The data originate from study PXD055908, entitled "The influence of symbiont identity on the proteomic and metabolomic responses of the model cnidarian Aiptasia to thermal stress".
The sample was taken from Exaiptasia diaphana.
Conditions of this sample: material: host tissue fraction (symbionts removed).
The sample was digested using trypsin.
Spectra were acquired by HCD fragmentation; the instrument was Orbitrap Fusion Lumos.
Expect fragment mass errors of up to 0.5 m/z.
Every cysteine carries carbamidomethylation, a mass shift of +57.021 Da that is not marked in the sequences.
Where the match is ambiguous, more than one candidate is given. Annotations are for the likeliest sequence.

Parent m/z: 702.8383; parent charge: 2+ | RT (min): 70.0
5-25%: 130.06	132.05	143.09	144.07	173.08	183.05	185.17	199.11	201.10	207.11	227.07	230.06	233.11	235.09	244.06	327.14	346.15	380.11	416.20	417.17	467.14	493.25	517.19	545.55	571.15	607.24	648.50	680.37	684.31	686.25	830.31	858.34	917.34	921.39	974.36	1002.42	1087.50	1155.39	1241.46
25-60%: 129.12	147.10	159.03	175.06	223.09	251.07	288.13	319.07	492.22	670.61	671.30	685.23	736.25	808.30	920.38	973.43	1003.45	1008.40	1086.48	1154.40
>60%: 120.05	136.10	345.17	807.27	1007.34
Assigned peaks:
120.05 immonium F
129.12 y(1)-H2O
147.10 y(1)
223.09 a(2)
230.06 y(2)-H2O
233.11 b(2)-H2O
251.07 b(2)
327.14 y(3)-H2O
345.17 y(3)
380.11 b(3)-H2O
467.14 b(4)-H2O
492.22 y(4)
493.25 y(4) M+1
607.24 y(5)
736.25 y(6)
807.27 y(7)
808.30 y(7) M+1
920.38 y(8)
921.39 y(8) M+1
1007.34 y(9)
1008.40 y(9) M+1
1154.40 y(10)
1155.39 y(10) M+1
1241.46 y(11)
Matches:
1. YSFSIAEDFPTK - 99%
Error: +0.8 ppm | Bond coverage: 10 of 11 | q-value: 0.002 | Source protein: Uncharacterized protein (A0A913X7I8) | Protein's organism: Exaiptasia diaphana | Order not fixed by the main ion series: P10-T11